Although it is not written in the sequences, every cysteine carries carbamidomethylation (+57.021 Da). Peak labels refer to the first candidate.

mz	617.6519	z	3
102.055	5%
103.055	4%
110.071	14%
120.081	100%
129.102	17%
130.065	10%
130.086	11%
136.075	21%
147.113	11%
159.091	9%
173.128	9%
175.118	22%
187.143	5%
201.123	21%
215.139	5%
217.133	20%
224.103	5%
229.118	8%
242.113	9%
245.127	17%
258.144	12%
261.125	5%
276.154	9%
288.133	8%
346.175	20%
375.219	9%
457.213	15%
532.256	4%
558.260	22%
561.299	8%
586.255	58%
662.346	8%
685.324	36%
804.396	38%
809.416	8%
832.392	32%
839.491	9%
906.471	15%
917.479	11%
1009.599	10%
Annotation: 102.055 E immonium; 120.081 F immonium; 129.102 y1-H2O; 130.086 y1-NH3; 147.113 y1; 159.091 W immonium; 201.123 internal EV-CO; 217.133 internal PF-CO; 229.118 internal EV; 245.127 internal PF; 258.144 y2-H2O; 276.154 y2; 288.133 internal TW; 346.175 internal PFT; 375.219 y3; 457.213 b4; 532.256 internal PFTW; 558.260 a5; 561.299 y4; 586.255 b5; 662.346 y5; 685.324 b6; 804.396 a7; 809.416 y6; 832.392 b7; 906.471 y7
Potential peptides:
- REGNEVFLPFTWVEK [99%]
Elemental formula: C87H127N21O24; Monoisotopic mass: 1849.9363 Da; Bond coverage: 11 of 14; From protein: D-glucuronyl C5-epimerase (GLCE, O94923); Residues: 121-135; Observed mass: 1849.934 Da

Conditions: Biological source: Homo sapiens. Conditions of this sample: strain: HUVEC (primary human umbilical vein endothelial cells); material: endothelial cells; treatment: interleukin 1-beta; extract: nuclear protein fraction; method: label-free DDA, Q Exactive. The digest was prepared with trypsin. Spectra were acquired by HCD fragmentation.